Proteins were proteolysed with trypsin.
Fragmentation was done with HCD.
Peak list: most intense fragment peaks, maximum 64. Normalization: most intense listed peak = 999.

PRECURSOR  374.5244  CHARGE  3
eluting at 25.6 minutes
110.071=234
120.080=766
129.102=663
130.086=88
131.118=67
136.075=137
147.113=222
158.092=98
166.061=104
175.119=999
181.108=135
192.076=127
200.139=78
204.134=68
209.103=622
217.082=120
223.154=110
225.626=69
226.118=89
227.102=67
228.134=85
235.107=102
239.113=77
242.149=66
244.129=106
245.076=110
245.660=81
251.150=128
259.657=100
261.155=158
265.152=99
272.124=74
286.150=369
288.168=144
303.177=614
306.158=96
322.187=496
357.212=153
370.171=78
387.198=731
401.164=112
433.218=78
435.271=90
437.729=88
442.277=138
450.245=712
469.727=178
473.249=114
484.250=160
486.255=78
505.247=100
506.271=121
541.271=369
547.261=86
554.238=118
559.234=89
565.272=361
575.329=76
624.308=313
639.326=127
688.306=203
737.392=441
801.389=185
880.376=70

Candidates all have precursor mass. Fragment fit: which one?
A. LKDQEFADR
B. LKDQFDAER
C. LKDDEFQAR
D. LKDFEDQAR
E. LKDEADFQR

E
b and y ion matches: 3 for A, 3 for B, 3 for C, 3 for D and 8 for E.

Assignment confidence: 98%
Assigned peaks: 120.080 (immonium F), 158.092 (y1-NH3), 175.119 (y1), 225.626 (y3++), 286.150 (y2-NH3), 303.177 (y2), 357.212 (b3), 433.218 (y3-NH3), 450.245 (y3), 486.255 (b4), 547.261 (y4-H2O), 565.272 (y4), 880.376 (y7)